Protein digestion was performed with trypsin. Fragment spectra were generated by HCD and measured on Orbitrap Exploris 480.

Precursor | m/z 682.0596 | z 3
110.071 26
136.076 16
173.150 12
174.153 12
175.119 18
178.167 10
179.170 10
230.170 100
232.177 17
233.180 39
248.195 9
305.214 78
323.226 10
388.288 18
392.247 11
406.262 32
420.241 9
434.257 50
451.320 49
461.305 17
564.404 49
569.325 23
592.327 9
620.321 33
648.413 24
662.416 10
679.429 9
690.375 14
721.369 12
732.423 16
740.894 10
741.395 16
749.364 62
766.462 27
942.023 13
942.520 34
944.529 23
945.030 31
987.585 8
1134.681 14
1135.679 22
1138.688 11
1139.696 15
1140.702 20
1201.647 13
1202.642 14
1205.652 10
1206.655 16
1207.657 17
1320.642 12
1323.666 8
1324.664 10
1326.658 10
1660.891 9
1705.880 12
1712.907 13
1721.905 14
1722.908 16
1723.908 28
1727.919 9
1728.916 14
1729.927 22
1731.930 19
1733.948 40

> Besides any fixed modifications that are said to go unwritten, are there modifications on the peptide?
Yes, the following: a TMTpro tag on the N-terminus, a TMTpro tag on K6 and a TMTpro tag on K10.

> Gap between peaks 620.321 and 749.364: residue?
Taking the difference yields 129.043, in agreement with glutamate (E), residue mass 129.043.

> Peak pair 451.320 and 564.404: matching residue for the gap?
Observed 113.084, residue mass 113.084, matched to leucine or isoleucine (L/I).

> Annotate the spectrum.
* 305.214 = whole tag
* 406.262 = a1
* 434.257 = b1
* 451.320 = y1
* 564.404 = y2
* 592.327 = a3
* 620.321 = b3
* 648.413 = y6++
* 679.429 = y3
* 721.369 = a4
* 732.423 = internal-PK[TMTpro]SD
* 740.894 = b8++
* 741.395 = b8++ 13C
* 749.364 = b4
* 766.462 = y4

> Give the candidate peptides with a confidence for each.
1. [TMTpro]-EGEEPK[TMTpro]SDLK[TMTpro] - firm, 99%

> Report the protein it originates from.
Jupiter microtubule associated homolog 2 (JPT2, Q9H910), residues 119 to 128.